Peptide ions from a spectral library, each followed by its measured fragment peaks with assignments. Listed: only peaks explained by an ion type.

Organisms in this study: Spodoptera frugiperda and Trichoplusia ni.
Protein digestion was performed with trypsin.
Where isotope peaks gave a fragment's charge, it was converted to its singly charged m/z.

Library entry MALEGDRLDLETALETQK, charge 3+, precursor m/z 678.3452
1. 129.102 7 [y(1)-H2O]
2. 130.086 3 [y(1)-NH3]
3. 147.113 12 [y(1)]
4. 157.134 6 [int(AL-CO)]
5. 175.090 43 [a(2)]
6. 185.129 3 [int(AL)]
7. 203.085 42 [b(2)]
8. 215.140 4 [int(LE-CO)]
9. 230.115 6 [int(TQ)]
10. 243.135 9 [int(LE)]
11. 258.146 10 [y(2)-NH3]
12. 275.170 15 [y(2)]
13. 316.170 8 [b(3)]
14. 376.220 20 [y(3)]
15. 487.255 6 [y(4)-H2O]
16. 505.263 13 [y(4)]
17. 618.348 18 [y(5)]
18. 689.380 13 [y(6)]
19. 708.896 4 [y(12)^2]
20. 790.438 21 [y(7)]
21. 919.486 3 [y(8)]
22. 1001.482 16 [b(9)]
23. 1032.557 7 [y(9)]
24. 1114.565 3 [b(10)]
25. 1570.814 8 [y(14)-H2O]
26. 1588.827 51 [y(14)]
27. 1699.862 17 [y(15)-H2O]
28. 1717.864 74 [y(15)]
29. 1812.948 15 [y(16)-H2O]
30. 1830.948 100 [y(16)]
31. 1901.981 74 [y(17)]
Assignment confidence: confident, 99%

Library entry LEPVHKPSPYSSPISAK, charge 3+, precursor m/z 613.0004
1. 129.102 12 [y(1)-H2O]
2. 130.086 3 [y(1)-NH3]
3. 147.113 6 [y(1)]
4. 169.133 18 [int(PV-CO)]
5. 197.130 4 [int(PV)]
6. 215.139 43 [a(2)]
7. 237.134 5 [int(VH)]
8. 243.134 21 [b(2)]
9. 266.160 16 [int(HK)]
10. 305.183 7 [y(3)]
11. 334.186 15 [int(PVH)]
12. 462.285 5 [int(PVHK)]
13. 515.317 17 [y(5)]
14. 532.295 22 [y(15)^3]
15. 689.383 21 [y(7)]
16. 699.874 19 [y(13)^2]
17. 852.446 6 [y(8)]
18. 949.501 7 [y(9)]
19. 1133.590 100 [y(11)]
20. 1261.688 6 [y(12)]
21. 1594.858 42 [y(15)]
Assignment confidence: confident, 99%